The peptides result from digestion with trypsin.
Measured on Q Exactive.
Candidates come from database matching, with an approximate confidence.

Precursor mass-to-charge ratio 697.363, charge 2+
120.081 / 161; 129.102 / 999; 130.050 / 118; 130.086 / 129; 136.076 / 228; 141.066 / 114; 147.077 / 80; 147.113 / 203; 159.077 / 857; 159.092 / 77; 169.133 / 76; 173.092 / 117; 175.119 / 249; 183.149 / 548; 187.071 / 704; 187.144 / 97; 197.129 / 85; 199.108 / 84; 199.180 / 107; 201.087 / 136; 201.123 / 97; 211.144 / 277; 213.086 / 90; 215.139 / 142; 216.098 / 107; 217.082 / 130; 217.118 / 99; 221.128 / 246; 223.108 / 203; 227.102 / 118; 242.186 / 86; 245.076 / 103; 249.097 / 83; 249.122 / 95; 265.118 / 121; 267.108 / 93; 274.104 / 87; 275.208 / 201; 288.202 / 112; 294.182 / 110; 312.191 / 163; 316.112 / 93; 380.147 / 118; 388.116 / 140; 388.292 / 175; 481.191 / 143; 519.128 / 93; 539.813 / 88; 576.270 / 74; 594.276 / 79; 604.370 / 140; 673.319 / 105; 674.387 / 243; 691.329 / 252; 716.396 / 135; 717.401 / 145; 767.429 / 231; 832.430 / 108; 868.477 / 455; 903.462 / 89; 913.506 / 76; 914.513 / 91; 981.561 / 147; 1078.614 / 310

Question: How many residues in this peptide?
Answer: 12 residues long.

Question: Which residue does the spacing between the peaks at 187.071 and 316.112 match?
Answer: Difference 129.041, in line with glutamate (E) (residue mass 129.043).

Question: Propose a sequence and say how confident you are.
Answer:
1. DAEPLTYTDIKK (very strong)

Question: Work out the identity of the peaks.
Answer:
129.10 → y1-H2O
130.09 → y1-NH3
136.08 → imm Y
147.11 → y1
159.08 → a2
187.07 → b2
275.21 → y2
294.18 → PLT-H2O internal
312.19 → PLT internal
316.11 → b3
380.15 → YTD internal
388.29 → y3
481.19 → TYTD internal
539.81 → y9(2+)
604.37 → y5
691.33 → PLTYTD internal
767.43 → y6
868.48 → y7
981.56 → y8
1078.61 → y9

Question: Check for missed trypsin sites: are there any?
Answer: 1: after K11.